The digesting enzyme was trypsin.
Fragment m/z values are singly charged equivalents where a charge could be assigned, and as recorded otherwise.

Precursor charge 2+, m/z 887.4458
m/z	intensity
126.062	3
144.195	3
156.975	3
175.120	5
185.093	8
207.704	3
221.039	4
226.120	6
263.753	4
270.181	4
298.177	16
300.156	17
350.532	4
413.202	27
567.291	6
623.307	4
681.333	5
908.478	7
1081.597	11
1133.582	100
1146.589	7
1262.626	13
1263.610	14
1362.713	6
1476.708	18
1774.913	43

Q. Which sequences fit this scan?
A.
- (ac)-AAIDVEPQKMETLMR | high, 99%

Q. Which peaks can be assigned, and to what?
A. 175.120 y1+, 185.093 b2+, 226.120 int(PQ), 270.181 a3+, 298.177 b3+, 300.156 int(AID), 413.202 b4+, 567.291 y9++, 623.307 b6-H2O+, 908.478 y7+, 1133.582 y9+, 1262.626 y10+, 1476.708 y12+

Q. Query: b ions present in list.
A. b2, b3 and b4.

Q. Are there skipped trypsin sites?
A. The count is 1, after K9.